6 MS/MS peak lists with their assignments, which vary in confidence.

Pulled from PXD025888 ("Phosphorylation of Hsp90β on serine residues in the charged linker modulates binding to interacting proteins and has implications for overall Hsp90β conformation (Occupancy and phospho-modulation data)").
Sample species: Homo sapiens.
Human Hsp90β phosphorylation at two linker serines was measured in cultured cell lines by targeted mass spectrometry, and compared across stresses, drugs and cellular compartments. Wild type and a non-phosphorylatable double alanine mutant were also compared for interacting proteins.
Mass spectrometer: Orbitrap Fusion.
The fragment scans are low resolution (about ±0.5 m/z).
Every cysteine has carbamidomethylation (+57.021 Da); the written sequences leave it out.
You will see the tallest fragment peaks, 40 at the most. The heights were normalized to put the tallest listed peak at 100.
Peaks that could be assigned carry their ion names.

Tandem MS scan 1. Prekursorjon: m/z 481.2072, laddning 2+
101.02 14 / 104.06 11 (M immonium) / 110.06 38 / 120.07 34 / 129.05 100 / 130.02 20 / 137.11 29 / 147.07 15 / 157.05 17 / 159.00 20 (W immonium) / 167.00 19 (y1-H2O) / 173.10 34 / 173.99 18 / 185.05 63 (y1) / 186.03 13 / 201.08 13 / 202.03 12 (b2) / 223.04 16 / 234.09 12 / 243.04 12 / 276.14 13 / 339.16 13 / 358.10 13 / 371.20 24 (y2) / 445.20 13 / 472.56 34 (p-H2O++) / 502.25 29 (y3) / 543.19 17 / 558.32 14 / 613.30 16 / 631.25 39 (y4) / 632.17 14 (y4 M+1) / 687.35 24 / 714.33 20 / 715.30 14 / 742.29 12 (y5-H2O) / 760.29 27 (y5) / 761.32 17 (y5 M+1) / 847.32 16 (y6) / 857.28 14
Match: NSEEMWR[Label:13C(6)15N(4)] [very strong]
Modifications: a heavy SILAC label on R7
Molecular formula: C33[13C]6H58N8[15N]4O14S
Order not shown by the fragments: none

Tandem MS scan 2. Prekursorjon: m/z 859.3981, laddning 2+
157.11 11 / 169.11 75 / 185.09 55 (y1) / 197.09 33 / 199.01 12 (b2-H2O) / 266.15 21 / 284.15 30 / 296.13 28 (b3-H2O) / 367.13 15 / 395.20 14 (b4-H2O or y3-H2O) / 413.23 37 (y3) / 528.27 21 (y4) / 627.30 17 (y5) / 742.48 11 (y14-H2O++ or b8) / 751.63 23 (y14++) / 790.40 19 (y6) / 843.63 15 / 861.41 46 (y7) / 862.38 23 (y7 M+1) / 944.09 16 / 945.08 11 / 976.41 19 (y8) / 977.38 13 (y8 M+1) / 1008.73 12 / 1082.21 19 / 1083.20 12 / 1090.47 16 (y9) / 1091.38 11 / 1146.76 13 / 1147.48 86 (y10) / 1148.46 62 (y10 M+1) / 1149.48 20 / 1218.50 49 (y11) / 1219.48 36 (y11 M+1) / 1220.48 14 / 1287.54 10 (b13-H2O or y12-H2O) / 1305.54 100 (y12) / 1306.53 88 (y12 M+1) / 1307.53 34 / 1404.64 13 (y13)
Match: ESPVSAGNDAYVDLDR[Label:13C(6)15N(4)] [very strong]
Modifications: a heavy SILAC label on R16
Molecular formula: C65[13C]6H110N16[15N]4O29
Order not shown by the fragments: E1-S2, L14-D15

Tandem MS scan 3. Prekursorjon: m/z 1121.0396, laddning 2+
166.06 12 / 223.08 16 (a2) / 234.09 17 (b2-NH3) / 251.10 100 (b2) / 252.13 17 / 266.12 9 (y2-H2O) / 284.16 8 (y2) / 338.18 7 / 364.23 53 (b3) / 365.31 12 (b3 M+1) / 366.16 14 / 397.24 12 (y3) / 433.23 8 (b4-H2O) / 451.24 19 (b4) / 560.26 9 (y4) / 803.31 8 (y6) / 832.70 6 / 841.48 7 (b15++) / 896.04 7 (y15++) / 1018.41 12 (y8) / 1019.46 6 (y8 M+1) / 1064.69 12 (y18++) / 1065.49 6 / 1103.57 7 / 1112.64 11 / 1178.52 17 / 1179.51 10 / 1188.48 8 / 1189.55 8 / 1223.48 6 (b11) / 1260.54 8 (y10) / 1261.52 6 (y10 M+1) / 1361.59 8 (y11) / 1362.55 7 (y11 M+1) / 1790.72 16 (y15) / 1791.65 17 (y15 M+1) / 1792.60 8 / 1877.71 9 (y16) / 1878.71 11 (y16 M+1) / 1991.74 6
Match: LHISPSNMTNQNTNEYLEK[Label:13C(6)15N(2)] [very strong]
Modifications: a heavy SILAC label on K19
Molecular formula: C88[13C]6H149N25[15N]2O34S
Order not shown by the fragments: P5-M8, N10-Q11, N12-T13, N14-E15, E18-K19

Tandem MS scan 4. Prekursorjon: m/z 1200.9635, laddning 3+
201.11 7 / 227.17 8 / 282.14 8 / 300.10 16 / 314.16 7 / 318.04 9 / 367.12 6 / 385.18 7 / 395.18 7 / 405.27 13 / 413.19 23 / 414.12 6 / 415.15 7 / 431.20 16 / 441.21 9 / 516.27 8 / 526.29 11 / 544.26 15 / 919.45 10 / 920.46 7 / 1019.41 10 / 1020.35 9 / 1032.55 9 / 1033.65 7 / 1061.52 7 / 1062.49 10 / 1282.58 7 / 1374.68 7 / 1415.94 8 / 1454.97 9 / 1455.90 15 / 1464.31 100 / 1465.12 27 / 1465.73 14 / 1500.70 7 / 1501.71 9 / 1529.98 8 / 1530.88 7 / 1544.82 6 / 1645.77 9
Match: unidentified

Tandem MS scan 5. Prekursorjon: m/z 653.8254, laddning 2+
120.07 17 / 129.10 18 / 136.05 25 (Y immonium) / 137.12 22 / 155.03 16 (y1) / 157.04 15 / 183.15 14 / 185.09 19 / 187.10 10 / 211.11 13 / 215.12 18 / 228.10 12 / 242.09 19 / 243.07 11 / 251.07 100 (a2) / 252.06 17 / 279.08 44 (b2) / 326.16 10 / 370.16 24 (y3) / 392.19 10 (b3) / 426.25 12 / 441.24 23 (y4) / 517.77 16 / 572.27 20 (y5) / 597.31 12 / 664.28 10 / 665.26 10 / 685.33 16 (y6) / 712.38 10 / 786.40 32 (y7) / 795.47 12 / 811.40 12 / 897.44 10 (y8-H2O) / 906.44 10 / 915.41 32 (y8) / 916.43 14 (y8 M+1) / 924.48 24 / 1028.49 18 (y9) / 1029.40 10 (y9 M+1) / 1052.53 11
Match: DYLETLMASQK[Label:13C(6)15N(2)] [very strong]
Modifications: a heavy SILAC label on K11
Molecular formula: C50[13C]6H91N11[15N]2O20S
Order not shown by the fragments: D1-Y2, S9-Q10

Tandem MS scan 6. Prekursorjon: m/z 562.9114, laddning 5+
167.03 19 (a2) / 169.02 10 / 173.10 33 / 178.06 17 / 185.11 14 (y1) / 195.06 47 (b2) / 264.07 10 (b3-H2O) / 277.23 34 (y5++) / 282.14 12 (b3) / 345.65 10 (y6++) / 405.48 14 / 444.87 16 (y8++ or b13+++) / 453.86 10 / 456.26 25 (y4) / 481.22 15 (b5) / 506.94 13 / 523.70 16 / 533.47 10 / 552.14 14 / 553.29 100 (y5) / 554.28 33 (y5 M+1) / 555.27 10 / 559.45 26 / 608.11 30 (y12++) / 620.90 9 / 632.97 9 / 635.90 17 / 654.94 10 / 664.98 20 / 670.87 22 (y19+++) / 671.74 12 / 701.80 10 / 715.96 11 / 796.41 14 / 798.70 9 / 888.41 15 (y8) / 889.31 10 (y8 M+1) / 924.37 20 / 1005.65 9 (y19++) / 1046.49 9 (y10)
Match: GHSAQIAK[Label:13C(6)15N(2)]PIR[Label:13C(6)15N(4)]PGQHPAASPTHPSAIR[Label:13C(6)15N(4)] [very strong]
Modifications: a heavy SILAC label on K8, a heavy SILAC label on R11 and a heavy SILAC label on R27
Molecular formula: C103[13C]18H196N32[15N]10O34
Order not shown by the fragments: G1-H2, A4-Q5, I6-K8, P9-H15, P16-A17, A18-S19, P20-T21, S24-I26